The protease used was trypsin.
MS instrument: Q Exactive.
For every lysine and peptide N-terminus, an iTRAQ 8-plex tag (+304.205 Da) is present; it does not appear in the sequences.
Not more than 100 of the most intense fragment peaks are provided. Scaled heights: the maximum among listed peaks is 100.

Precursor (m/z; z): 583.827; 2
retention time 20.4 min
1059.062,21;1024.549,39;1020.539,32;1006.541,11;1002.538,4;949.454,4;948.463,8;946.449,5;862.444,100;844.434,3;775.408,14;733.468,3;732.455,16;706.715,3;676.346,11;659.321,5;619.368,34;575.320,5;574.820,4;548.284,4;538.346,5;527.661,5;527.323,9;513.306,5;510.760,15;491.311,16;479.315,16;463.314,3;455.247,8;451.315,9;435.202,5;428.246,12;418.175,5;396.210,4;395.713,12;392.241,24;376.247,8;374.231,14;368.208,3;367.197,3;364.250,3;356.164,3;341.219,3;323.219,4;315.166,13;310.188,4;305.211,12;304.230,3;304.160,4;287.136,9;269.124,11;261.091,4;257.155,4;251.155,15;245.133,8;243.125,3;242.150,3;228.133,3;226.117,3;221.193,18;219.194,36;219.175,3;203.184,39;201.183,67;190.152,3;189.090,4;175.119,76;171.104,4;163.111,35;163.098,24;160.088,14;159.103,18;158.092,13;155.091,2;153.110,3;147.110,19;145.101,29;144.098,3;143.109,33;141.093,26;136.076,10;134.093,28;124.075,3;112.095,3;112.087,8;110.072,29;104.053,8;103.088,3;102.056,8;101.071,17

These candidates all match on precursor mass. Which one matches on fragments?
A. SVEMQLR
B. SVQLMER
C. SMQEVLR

Candidate B. How many b and y ions does each candidate match? 5 for A, 10 for B and 3 for C.

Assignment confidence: 99%
Peak labels: Q immonium = 101.071, E immonium = 102.056, M immonium = 104.053, R-NH3 immonium = 112.087, y1-NH3 = 158.092, y1 = 175.119, y2-NH3 = 287.136, y2 = 304.160, cleaved tag = 305.211, int. VQL = 341.219, a1 = 364.250, b1 = 392.241, y3-NH3 = 418.175, y3 = 435.202, a2 = 463.314, b2 = 491.311, y4 = 548.284, parent-H2O(2+) = 574.820, parent-NH3(2+) = 575.320, b3 = 619.368, y5-NH3 = 659.321, y5 = 676.346, b4 = 732.455, y6 = 775.408